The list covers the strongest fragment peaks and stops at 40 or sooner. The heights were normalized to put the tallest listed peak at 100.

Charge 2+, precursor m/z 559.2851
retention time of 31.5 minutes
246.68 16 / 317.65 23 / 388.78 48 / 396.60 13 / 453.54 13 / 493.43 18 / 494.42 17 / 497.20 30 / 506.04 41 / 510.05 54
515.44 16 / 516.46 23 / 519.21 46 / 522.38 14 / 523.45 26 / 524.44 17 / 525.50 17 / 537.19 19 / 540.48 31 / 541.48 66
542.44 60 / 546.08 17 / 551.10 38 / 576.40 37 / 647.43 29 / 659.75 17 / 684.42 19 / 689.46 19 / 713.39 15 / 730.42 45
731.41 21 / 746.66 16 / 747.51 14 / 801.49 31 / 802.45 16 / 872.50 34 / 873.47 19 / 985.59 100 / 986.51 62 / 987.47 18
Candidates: {"NVGSLAGMAALN": 0.99}
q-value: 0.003 | Species: Homo sapiens | Measured neutral mass: 1116.556 Da | Residues whose order the peaks leave open: N1-L5
Explained peaks: [(519.21, "y5"), (576.40, "y6"), (647.43, "y7"), (713.39, "b8-NH3"), (730.42, "b8"), (731.41, "b8 M+1"), (801.49, "b9"), (802.45, "b9 M+1"), (872.50, "b10"), (873.47, "b10 M+1"), (985.59, "b11"), (986.51, "b11 M+1")]

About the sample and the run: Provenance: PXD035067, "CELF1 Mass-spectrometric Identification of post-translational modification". The sample was taken from Homo sapiens. Experimental condition: strain: MCF-10A; material: cells, GFP-CELF1 immunoprecipitate gel band; genotype: overexpression of GFP-tagged wild-type CELF1; extract: chymotrypsin digest. Proteins were digested with chymotrypsin. Fragmentation by CID; spectra measured on Orbitrap Fusion Lumos. The fragment scans are low resolution (about ±0.5 m/z).